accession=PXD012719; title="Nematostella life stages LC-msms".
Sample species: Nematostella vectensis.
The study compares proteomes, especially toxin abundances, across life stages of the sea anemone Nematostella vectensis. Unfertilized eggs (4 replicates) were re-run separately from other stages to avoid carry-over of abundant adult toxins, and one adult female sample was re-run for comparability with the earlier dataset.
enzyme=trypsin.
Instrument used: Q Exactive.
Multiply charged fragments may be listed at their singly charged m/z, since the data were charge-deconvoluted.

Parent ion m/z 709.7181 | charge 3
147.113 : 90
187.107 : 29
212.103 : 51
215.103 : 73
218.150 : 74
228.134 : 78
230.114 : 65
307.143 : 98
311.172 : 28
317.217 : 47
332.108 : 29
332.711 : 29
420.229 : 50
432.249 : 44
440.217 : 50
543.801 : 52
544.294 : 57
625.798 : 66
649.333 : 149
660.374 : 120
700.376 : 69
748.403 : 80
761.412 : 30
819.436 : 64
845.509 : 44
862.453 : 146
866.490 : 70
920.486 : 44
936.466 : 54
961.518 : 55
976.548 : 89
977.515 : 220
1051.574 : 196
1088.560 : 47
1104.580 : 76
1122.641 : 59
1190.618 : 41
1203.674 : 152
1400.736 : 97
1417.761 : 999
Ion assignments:
147.11 y1 +K
307.14 y2 +C(cam)
420.23 y3 +I
649.33 y5 +TQ
748.40 y6 +V
819.44 y7 +A
920.49 y8 +T
977.52 y9 +G
1190.62 y12 +GGV
332.71 b6^2
866.49 b8 +MA
1051.57 b11 +AGG
976.55 b10-18
212.10 int. GTA-18
230.11 int. GTA
Peptide matches:
#1 KSVLVHMAAGGVGTAVTQIC(cam)K	near certain, 99%
Precursor error: -0.7 ppm | Share of listed intensity explained: 34% | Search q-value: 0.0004 | From protein: Enoyl reductase (ER) domain-containing protein (NEMVEDRAFT_v1g86996, A7RMP3) | Taxon: Nematostella vectensis | Residues whose order the peaks leave open: K1-H6, M7-A8, T17-Q18